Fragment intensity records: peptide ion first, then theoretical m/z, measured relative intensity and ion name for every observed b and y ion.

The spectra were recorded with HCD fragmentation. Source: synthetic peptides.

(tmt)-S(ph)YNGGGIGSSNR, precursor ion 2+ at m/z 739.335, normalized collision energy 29
    (690.353,100) <y7+>
    (175.119,2) <y1+>
    (397.169,2) <b1+>
    (1081.502,2) <y11+>
    (520.247,1) <y5+>
    (804.396,1) <y9+>
    (918.439,1) <y10+>

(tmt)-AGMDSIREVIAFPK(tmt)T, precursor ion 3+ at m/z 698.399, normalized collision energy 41
    (574.376,100) <y3+>
    (604.296,69) <b4+>
    (691.328,33) <b5+>
    (745.451,27) <y11++>
    (721.445,23) <y4+>
    (301.207,22) <b1+>
    (480.760,21) <b7++>
    (686.876,21) <b11++>
    (792.482,19) <y5+>
    (120.081,18) <Imm-F>
    (594.816,15) <b9++>
    (545.282,14) <b8++>
    (760.411,14) <b12++>
    (804.412,14) <b6+>
    (477.323,13) <y2+>
    (489.269,13) <b3+>
    (358.229,11) <b2+>
    (651.358,11) <b10++>
    (905.566,8) <y6+>
    (1519.814,7) <b12+>
    (287.692,6) <y3++>
    (896.995,5) <y14++>
    (960.513,5) <b7+>
    (1372.746,5) <b11+>
    (1004.634,4) <y7+>
    (1301.708,4) <b10+>
    (645.393,3) <y9++>
    (1188.624,3) <b9+>
    (361.226,2) <y4++>
    (701.935,2) <y10++>
    (808.937,2) <b13++>
    (1133.677,2) <y8+>
    (120.066,1) <y1+>
    (1089.556,1) <b8+>

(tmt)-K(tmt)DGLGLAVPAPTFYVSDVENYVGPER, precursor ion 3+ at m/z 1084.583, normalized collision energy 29
    (606.889,100) <b8++>
    (557.355,90) <b7++>
    (1212.772,57) <b8+>
    (1264.580,37) <y11+>
    (1113.703,30) <b7+>
    (690.934,28) <b10++>
    (521.837,25) <b6++>
    (1363.649,19) <y12+>
    (1526.712,15) <y13+>
    (1380.861,14) <b10+>
    (458.236,13) <y4+>
    (1062.521,12) <y9+>
    (1871.881,12) <y16+>
    (1020.489,10) <y18++>
    (1177.548,10) <y10+>
    (963.453,9) <y8+>
    (1042.666,9) <b6+>
    (351.731,8) <b2++>
    (465.295,8) <b5++>
    (834.410,7) <y7+>
    (936.444,7) <y16++>
    (655.416,5) <b9++>
    (702.455,5) <b2+>
    (945.050,5) <b14++>
    (863.519,4) <b13++>
    (1673.781,4) <y14+>
    (175.119,3) <y1+>
    (401.214,3) <y3+>
    (720.367,3) <y6+>
    (789.985,3) <b12++>
    (872.561,3) <b4+>
    (929.582,3) <b5+>
    (994.585,3) <b15++>
    (1774.828,3) <y15+>
    (587.428,2) <b1+>
    (1095.614,2) <b17++>
    (1942.918,2) <y17+>
    (436.784,1) <b4++>
    (971.963,1) <y17++>

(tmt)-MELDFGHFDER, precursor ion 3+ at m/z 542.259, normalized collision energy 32
    (718.364,100) <b4+>
    (304.162,70) <y2+>
    (566.257,55) <y4+>
    (922.454,50) <b6+>
    (352.162,47) <y5++>
    (454.206,31) <y7++>
    (661.308,29) <b9++>
    (760.337,24) <y6+>
    (490.253,22) <b2+>
    (175.119,18) <y1+>
    (380.672,18) <y6++>
    (703.316,17) <y5+>
    (419.188,15) <y3+>
    (865.433,14) <b5+>
    (530.260,13) <b7++>
    (603.337,13) <b3+>
    (361.211,6) <b1+>
    (907.406,6) <y7+>
    (725.829,4) <b10++>
    (1022.433,4) <y8+>
    (603.794,3) <b8++>
    (511.720,2) <y8++>
    (568.262,2) <y9++>
    (632.783,2) <y10++>
    (1135.517,1) <y9+>

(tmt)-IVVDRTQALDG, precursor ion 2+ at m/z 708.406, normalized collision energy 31
    (670.890,100) <b10++>
    (343.254,19) <b1+>
    (613.377,17) <b9++>
    (656.418,16) <b4+>
    (1073.559,14) <y10+>
    (760.395,10) <y7+>
    (556.835,9) <b8++>
    (442.323,6) <b2+>
    (974.490,6) <y9+>
    (406.763,4) <b5++>
    (521.316,4) <b7++>
    (191.066,3) <y2+>
    (457.287,3) <b6++>
    (541.391,3) <b3+>
    (304.150,2) <y3+>
    (875.422,2) <y8+>

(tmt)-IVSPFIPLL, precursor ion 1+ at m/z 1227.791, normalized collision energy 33
    (773.476,100) <b5+>
    (529.355,91) <b3+>
    (343.254,77) <b1+>
    (442.323,77) <b2+>
    (886.560,47) <b6+>
    (342.239,34) <y3+>
    (626.407,6) <b4+>
    (245.186,5) <y2+>
    (455.323,4) <y4+>
    (699.444,3) <y6+>

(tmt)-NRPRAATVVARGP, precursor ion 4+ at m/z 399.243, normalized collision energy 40
    (400.230,100) <y4+>
    (499.299,85) <y5+>
    (173.092,41) <y2+>
    (116.071,24) <y1+>
    (498.799,17) <b7++>
    (598.367,15) <y6+>
    (548.333,14) <b8++>
    (251.828,13) <b4+++>
    (448.275,11) <b6++>
    (250.661,9) <b2++>
    (329.193,8) <y3+>
    (332.868,8) <b7+++>
    (275.507,7) <b5+++>
    (547.825,7) <y11++>
    (344.213,6) <b1+>
    (597.867,6) <b9++>
    (299.187,4) <b3++>
    (333.202,4) <y10+++>
    (365.891,4) <b8+++>
    (412.756,4) <b5++>
    (699.415,4) <y7+>
    (377.238,3) <b4++>
    (398.914,3) <b9+++>
    (841.489,3) <y9+>
    (250.153,2) <y5++>
    (597.367,2) <b3+>
    (770.452,2) <y8+>

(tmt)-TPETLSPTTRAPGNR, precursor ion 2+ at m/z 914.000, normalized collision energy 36
    (331.218,100) <b1+>
    (748.894,43) <y14++>
    (175.119,35) <y1+>
    (443.236,32) <y4+>
    (557.313,24) <b3+>
    (514.273,22) <y5+>
    (826.944,22) <b14++>
    (858.477,21) <b6+>
    (635.847,19) <y12++>
    (1496.782,16) <y14+>
    (771.445,15) <b5+>
    (658.361,13) <b4+>
    (1313.726,10) <b10+>
    (657.367,8) <b10++>
    (1056.578,8) <b8+>
    (969.522,7) <y9+>
    (1270.686,6) <y12+>
    (1384.763,6) <b11+>
    (692.885,5) <b11++>

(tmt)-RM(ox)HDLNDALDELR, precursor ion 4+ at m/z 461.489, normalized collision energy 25
    (564.277,100) <b7++>
    (532.273,84) <y4+>
    (599.795,82) <b8++>
    (376.520,37) <b7+++>
    (645.357,35) <y5+>
    (417.246,16) <y3+>
    (288.203,14) <y2+>
    (506.763,7) <b6++>
    (175.119,6) <y1+>
    (323.182,6) <y5++>
    (393.200,5) <b4++>
    (656.337,5) <b9++>
    (449.742,4) <b5++>
    (338.178,3) <b6+++>
    (400.199,3) <b8+++>
    (266.640,2) <y4++>
    (713.851,2) <b10++>
    (716.394,2) <y6+>

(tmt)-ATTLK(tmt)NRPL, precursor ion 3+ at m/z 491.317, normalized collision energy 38
    (229.155,100) <y2+>
    (487.326,99) <b5++>
    (544.347,63) <b6++>
    (503.303,48) <b3+>
    (586.372,34) <y8++>
    (622.398,32) <b7++>
    (301.207,23) <b1+>
    (402.255,19) <b2+>
    (535.848,14) <y7++>
    (616.387,14) <b4+>
    (499.299,12) <y4+>
    (385.256,8) <y3+>
    (856.557,5) <y5+>
    (132.102,4) <y1+>
    (428.782,4) <y5++>
    (969.641,2) <y6+>

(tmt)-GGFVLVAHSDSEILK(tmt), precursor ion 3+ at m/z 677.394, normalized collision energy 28
    (714.870,100) <b12++>
    (579.322,93) <y8++>
    (489.360,88) <y2+>
    (505.803,87) <b8++>
    (606.832,85) <b10++>
    (376.276,79) <y1+>
    (549.319,78) <b9++>
    (873.540,76) <b7+>
    (602.444,58) <y3+>
    (703.434,58) <b5+>
    (771.412,56) <b13++>
    (1020.577,56) <y7+>
    (650.348,41) <b11++>
    (802.502,41) <b6+>
    (933.545,34) <y6+>
    (614.840,32) <y9++>
    (818.518,32) <y5+>
    (590.350,24) <b4+>
    (827.954,23) <b14++>
    (731.486,21) <y4+>
    (664.375,12) <y10++>
    (1157.636,9) <y8+>
    (491.282,5) <b3+>
    (1228.673,5) <y9+>
    (720.917,4) <y11++>

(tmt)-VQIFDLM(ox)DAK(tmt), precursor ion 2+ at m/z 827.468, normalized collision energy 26
    (447.313,100) <y2+>
    (832.477,55) <b5+>
    (1207.623,51) <b8+>
    (329.239,39) <b1+>
    (822.459,36) <y5+>
    (570.381,24) <b3+>
    (457.297,22) <b2+>
    (1325.697,19) <y9+>
    (1084.555,18) <y7+>
    (376.276,15) <y1+>
    (717.450,14) <b4+>
    (945.561,10) <b6+>
    (937.486,9) <y6+>
    (1197.639,9) <y8+>
    (562.340,8) <y3+>
    (709.375,8) <y4+>
    (1092.596,5) <b7+>

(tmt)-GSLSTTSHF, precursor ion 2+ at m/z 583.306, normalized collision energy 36
    (863.467,100) <b7+>
    (776.435,70) <b6+>
    (574.340,63) <b4+>
    (303.145,55) <y2+>
    (675.387,49) <b5+>
    (487.308,32) <b3+>
    (374.224,14) <b2+>
    (390.177,13) <y3+>
    (166.086,6) <y1+>
    (287.192,3) <b1+>
    (679.305,3) <y6+>
    (491.225,2) <y4+>
    (592.273,2) <y5+>

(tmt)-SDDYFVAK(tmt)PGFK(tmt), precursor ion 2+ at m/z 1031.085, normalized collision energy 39
    (677.418,100) <y4+>
    (547.256,71) <b3+>
    (376.276,39) <y1+>
    (857.388,35) <b5+>
    (1027.493,29) <b7+>
    (956.456,23) <b6+>
    (710.319,22) <b4+>
    (432.229,17) <b2+>
    (1384.751,16) <b8+>
    (317.202,12) <b1+>
    (692.879,12) <b8++>
    (1105.713,10) <y6+>
    (1034.676,8) <y5+>
    (1514.914,8) <y9+>
    (523.344,7) <y2+>
    (580.366,7) <y3+>
    (1204.782,7) <y7+>